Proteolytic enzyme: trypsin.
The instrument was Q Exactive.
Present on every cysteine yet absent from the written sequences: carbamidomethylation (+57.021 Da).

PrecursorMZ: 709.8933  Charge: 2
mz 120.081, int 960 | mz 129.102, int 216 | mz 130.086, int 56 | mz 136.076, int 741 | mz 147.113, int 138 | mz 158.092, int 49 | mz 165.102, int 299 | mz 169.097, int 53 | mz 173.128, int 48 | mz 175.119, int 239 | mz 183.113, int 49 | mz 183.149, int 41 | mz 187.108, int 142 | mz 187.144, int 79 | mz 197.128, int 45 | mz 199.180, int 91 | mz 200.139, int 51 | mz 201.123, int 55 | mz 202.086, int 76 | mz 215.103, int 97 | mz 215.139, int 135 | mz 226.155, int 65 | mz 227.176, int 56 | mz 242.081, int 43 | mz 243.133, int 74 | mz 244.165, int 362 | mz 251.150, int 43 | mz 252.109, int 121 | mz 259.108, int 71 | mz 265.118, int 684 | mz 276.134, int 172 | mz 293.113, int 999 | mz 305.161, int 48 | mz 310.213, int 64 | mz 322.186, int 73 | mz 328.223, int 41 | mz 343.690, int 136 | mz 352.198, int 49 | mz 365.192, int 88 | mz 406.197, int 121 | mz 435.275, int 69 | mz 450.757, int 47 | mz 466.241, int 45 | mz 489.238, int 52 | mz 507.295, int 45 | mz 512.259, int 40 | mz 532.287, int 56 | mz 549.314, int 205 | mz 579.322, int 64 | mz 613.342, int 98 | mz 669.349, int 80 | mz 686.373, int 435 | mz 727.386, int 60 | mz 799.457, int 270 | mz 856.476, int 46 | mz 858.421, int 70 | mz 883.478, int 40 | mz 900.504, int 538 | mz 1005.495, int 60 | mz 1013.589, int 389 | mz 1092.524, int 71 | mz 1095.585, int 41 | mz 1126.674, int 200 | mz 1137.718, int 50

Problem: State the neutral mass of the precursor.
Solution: It comes to 1417.772 Da, via (m/z − 1.00728) × 2.

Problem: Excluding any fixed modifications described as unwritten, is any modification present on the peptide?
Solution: No.

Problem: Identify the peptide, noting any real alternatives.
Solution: YEILTIHNLFR 99%

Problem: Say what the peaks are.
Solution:
120.081,imm. F
136.076,imm. Y
158.092,y1-NH3
175.119,y1
187.144,int(LT-CO)
197.128,int(LT-H2O)
199.180,int(IL-CO)
215.139,int(LT)
227.176,int(IL)
243.133,int(EI)
251.150,int(IH)
252.109,int(HN)
265.118,a2
293.113,b2
305.161,y2-NH3
310.213,int(ILT-H2O)
322.186,y2
328.223,int(ILT)
343.690,y5^2
352.198,int(TIH)
365.192,int(IHN)
406.197,b3
435.275,y3
450.757,y7^2
466.241,int(TIHN)
507.295,y8^2
512.259,int(HNLF)
532.287,y4-NH3
549.314,y4
669.349,y5-NH3
686.373,y5
799.457,y6
883.478,y7-NH3
900.504,y7
1013.589,y8
1126.674,y9
Likely also present: DVLSFMNPNVQR [z=2] - b2 215.103, y5 613.342, y6 727.386, y7 858.421, y8 1005.495, y9 1092.524